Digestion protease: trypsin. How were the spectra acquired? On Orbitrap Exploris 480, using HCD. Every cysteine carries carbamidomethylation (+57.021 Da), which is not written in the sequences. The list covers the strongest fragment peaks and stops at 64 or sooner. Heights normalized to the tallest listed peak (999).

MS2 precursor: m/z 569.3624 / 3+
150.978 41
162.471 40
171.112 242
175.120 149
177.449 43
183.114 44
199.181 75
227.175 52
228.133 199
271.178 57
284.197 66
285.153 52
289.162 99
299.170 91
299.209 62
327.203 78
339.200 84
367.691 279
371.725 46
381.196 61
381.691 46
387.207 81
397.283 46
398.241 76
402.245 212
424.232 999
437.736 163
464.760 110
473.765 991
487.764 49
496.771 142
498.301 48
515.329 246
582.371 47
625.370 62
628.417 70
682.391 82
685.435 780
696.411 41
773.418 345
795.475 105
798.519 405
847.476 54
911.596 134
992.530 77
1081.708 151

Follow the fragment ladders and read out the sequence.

The precursor, m/z 569.3624 with charge state 3+, has neutral mass 1705.065 Da.

y fragments, read from the C-terminus, starting with one water and one proton (19.018):
y1 175.120: +156.102 = R
y2 289.162: +114.042 = N
y3 402.245: +113.083 = L/I
y4 515.329: +113.084 = L/I
y5 628.417: +113.088 = L/I
y6 685.435: +57.018 = G
y7 798.519: +113.084 = L/I
y8 911.596: +113.077 = L/I
y10 1081.708: +170.112 = possibly A + V, or G + L/I
Step from the final y ion to the whole peptide (MH+): 624.36 = an unresolved gap

The b ions, taken from the N-terminus, build up from a proton (1.007):
b2 171.112: +170.105 = possibly A + V, or G + L/I
b3 228.133: +57.021 = G
b4 327.203: +99.070 = V
b5 398.241: +71.038 = A
b ion 625.370: +227.129 = possibly A + R, or L/I + N, or Q + V
b ion 682.391: +57.021 = G
b ion 795.475: +113.084 = L/I

From these steps alone: [170.105]GVA[227.129]GLLLGLLLNR. Leu and Ile weigh the same, so both are written L.

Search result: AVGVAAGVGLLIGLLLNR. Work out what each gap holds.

AV accounts for the 170.105 gap (calc. 170.106).
AGV accounts for the 227.129 gap (calc. 227.127).
Its calculated mass is 1705.061 Da, and the precursor gives 1705.065.

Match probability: 99%
Peaks accounted for: 175.120 [y1]; 289.162 [y2]; 402.245 [y3]; 515.329 [y4]; 628.417 [y5]; 685.435 [y6]; 798.519 [y7]; 911.596 [y8]; 1081.708 [y10]; 171.112 [b2]; 228.133 [b3]; 327.203 [b4]; 398.241 [b5]; 625.370 [b8]; 682.391 [b9]; 795.475 [b10]; 498.301 [y4-NH3]; 582.371 [y11-NH3 2+]; 299.209 [a4]; 199.181 [internal-LL-CO]; 227.175 [internal-LL]; 284.197 [internal-GLL]; 299.170 [internal-GVAA]; 397.283 [internal-GLLI]